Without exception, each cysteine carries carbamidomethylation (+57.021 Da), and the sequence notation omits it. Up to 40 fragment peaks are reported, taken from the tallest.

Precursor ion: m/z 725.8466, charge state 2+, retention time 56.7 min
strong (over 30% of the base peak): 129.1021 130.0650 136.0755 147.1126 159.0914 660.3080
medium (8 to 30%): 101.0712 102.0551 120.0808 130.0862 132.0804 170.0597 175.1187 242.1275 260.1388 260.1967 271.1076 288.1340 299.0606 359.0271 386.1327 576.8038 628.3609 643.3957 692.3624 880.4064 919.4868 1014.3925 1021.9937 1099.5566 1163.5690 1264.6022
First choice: WTDENIDM(+15.99)VALK [high, 99%]
Modified residues: oxidation on M8 | Calculated monoisotopic mass: 1449.6810 Da | Precursor mass error: -1.6 ppm | Protein: Cytoplasmic dynein 1 heavy chain 1 (Dync1h1, Q9JHU4) | Position in protein: 2843-2854 | Taxon: Mus musculus | Measured neutral mass: 1449.679 Da | Residues the ladder does not order: D3-E4, N5-I6, D7-A10
Assignments: 102.06 [imm. E]; 129.10 [y1-H2O]; 130.09 [y1-NH3]; 147.11 [y1]; 159.09 [imm. W]; 260.14 [a2]; 260.20 [y2]; 288.13 [b2]; 628.36 [y6-CH4SO]; 692.36 [y6]; 919.49 [y8]; 1099.56 [y10-CH4SO]; 1163.57 [y10]; 1264.60 [y11]

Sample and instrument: Organism(s): Mus musculus. Sample conditions: material: brain lysate; extract: RNA pulldown eluate (biotin elution). The protease used was trypsin. Instrument | Q Exactive HF.